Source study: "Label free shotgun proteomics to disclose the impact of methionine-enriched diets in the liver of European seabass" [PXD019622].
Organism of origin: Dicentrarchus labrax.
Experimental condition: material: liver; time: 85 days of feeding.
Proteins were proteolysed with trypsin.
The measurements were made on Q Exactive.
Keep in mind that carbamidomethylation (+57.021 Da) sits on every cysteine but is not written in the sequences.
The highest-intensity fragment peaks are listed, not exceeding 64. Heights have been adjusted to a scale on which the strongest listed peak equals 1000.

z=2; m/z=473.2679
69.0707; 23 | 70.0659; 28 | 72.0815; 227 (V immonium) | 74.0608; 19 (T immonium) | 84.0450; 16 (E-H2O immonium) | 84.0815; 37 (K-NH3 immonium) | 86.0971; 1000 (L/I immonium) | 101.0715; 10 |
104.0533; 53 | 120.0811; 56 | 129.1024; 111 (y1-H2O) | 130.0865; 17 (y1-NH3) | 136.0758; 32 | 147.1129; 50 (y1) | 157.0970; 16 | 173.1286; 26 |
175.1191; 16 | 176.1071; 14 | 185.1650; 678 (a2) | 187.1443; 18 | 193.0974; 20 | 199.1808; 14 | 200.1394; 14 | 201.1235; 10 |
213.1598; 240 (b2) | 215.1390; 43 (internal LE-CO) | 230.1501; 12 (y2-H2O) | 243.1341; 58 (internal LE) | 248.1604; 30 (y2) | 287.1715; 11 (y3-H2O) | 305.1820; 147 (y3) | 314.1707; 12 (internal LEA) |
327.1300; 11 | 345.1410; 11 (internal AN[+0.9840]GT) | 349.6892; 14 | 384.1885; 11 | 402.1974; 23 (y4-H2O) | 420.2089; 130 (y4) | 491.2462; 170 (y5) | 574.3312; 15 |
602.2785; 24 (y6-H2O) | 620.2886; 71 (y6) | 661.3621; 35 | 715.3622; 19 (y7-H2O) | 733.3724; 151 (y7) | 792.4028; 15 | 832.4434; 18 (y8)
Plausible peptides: {"IVLEAN[+0.9840]GTK": "99%"}
Modified residues: deamidation on N6
Molecular formula: C41H72N10O15
Mass error: +3.6 ppm
Bond coverage: 8 of 8
Observed mass: 944.521 Da
Order not shown by the fragments: none